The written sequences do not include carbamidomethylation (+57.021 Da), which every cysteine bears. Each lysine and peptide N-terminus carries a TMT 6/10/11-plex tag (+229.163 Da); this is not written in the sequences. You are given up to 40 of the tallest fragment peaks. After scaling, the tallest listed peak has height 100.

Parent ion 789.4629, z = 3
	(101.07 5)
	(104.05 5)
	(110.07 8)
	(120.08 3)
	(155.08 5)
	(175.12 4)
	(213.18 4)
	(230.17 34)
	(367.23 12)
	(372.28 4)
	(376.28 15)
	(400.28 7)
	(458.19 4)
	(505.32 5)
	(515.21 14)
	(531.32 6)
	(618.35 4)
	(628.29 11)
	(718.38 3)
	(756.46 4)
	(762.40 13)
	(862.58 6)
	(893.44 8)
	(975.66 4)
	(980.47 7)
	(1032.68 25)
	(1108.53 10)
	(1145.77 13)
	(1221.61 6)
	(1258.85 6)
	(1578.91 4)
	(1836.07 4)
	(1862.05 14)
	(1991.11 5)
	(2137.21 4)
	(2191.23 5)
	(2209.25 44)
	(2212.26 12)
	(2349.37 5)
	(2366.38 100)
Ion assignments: 376.28 [y1]; 505.32 [y2]; 862.58 [y3]; 975.66 [y4]; 1032.68 [y5]; 1145.77 [y6]; 1258.85 [y7]; 1836.07 [y13]; 400.28 [b2]; 531.32 [b3]; 618.35 [b4]; 762.40 [b6]; 893.44 [b7]; 980.47 [b8]; 1108.53 [b9]; 1221.61 [b10]; 1862.05 [b14]; 1991.11 [b15]; 372.28 [a2]; 2366.38 [precursor]; 101.07 [immonium Q]; 104.05 [immonium M]; 230.17 [tag ion]
Best match: GLMSSGMSQLIGLKEK
Posterior probability: 99%
Competing matches: nothing close
Modified residues: only the fixed ones | Elemental formula: C95[13C]12H187N22[15N]3O29S2 | Calculated mass: 2365.3682 Da | Precursor error: -0.5 ppm | Species: Homo sapiens | Measured neutral mass: 2365.367 Da | Order not shown by the fragments: G1-L2, S5-G6

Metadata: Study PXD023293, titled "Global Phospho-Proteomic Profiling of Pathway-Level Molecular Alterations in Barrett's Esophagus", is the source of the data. Sample organism: Homo sapiens. Experimental condition: material: esophageal biopsy; multiplexed: Barrett's esophagus, paired adjacent normal and non-Barrett's control biopsies. Proteins were proteolysed with trypsin. Source instrument: Q Exactive HF-X. Processing: isotope clusters collapsed and converted to charge 1; other peaks left as measured.